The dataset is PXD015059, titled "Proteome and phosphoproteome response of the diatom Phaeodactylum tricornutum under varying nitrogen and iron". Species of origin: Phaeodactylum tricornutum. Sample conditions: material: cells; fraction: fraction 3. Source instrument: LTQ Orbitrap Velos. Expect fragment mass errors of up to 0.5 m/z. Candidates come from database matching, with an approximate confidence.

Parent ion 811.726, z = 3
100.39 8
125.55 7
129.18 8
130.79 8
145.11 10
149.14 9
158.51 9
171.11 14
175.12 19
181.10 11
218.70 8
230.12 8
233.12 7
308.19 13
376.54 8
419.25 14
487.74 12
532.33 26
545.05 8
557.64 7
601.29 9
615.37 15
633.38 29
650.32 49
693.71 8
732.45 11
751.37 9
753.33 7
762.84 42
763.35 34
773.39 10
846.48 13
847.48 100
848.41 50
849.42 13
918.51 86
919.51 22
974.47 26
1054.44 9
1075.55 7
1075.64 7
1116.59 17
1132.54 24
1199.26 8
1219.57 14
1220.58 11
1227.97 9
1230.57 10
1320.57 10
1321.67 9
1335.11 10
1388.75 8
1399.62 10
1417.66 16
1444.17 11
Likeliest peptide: [+304.2054]-T[+79.9663]K[+304.2054]TQT[+79.9663]WK[+304.2054]MT[+79.9663]R (55%); alternatively [+304.2054]-T[+79.9663]K[+304.2054]T[+79.9663]QTWK[+304.2054]MT[+79.9663]R (30%); alternatively [+304.2054]-TK[+304.2054]T[+79.9663]QT[+79.9663]WK[+304.2054]MT[+79.9663]R (10%)
Localization is not certain.
Precursor neutral mass: 2432.156 Da
Peak annotations for the first candidate: 175.12 y1 | 650.32 y9³⁺ | 693.71 b8³⁺ | 918.51 b2 | 974.47 y9²⁺ or b7²⁺ | 1230.57 b5-H3PO4 | 1417.66 y8-H3PO4